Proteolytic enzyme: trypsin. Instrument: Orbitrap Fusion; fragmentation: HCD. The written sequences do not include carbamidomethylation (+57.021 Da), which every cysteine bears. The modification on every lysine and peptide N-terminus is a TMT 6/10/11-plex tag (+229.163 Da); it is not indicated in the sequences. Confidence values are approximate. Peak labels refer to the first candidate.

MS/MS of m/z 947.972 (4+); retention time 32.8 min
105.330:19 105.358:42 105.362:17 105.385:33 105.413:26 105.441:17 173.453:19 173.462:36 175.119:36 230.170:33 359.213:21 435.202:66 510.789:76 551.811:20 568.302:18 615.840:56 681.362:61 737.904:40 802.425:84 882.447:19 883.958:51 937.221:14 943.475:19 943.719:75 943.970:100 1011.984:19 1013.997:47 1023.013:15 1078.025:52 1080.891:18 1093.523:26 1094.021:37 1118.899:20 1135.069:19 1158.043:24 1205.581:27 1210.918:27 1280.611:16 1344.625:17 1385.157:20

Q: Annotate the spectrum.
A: y1+ = 175.119, y3+ = 435.202, y6++ = 510.789, y7++ = 568.302, y14++ = 1011.984, y15++ = 1093.523, y16++ = 1158.043, b1+ = 359.213, b5++ = 551.811, b6++ = 615.840, b7++ = 681.362, b8++ = 737.904, b9++ = 802.425, b10++ = 883.958, b12++ = 1013.997, b13++ = 1078.025, b18++ = 1385.157, b21+++ = 1118.899, b23+++ = 1205.581, prec-H2O++++ = 943.475, prec-NH3++++ = 943.719, intact tag = 230.170, prec-NH3++++ M+1 = 943.970, y15++ M+1 = 1094.021

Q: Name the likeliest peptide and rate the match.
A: EQEKEQMLEYMEQLQEEDLKDMER [firm]

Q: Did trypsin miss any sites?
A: 2 found, after K4 and K20.

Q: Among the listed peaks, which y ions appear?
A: y1, y3, y6, y7, y14, y15 and y16.

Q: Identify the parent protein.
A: Cilia- and flagella-associated protein 45 (CFAP45, Q9UL16), residues 280 to 303.

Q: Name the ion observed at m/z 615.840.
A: For m/z 615.840, the assignment is b6++: the first 6 residues (EQEKEQ), charge 2+.